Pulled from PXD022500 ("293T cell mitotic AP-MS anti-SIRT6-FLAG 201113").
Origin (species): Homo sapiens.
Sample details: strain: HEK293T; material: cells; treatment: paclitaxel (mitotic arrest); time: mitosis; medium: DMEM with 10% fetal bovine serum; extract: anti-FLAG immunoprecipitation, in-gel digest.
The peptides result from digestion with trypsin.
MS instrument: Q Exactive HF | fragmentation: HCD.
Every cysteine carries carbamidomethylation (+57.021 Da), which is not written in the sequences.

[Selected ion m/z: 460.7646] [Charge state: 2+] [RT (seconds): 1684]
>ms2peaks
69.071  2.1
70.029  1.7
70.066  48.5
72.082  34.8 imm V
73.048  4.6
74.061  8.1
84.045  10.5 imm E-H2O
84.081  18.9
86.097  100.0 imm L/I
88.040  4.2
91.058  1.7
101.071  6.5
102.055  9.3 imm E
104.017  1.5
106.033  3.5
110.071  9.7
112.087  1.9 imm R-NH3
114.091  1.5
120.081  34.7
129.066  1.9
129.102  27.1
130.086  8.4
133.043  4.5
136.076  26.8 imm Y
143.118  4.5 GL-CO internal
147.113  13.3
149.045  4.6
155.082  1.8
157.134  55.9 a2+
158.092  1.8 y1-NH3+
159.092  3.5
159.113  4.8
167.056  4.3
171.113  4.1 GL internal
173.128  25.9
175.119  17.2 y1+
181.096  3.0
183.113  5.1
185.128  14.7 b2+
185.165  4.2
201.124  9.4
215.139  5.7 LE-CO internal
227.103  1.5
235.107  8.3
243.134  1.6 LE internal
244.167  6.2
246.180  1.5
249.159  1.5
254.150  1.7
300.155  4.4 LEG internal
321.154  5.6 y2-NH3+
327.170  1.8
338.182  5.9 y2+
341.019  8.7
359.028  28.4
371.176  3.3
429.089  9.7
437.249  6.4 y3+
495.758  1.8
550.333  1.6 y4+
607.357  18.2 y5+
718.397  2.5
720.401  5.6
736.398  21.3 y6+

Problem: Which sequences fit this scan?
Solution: ALEGLVYR
Match confidence: high

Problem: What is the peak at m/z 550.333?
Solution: The peak at m/z 550.333 comes from y4+, that is, the last 4 residues (LVYR), charge 1+.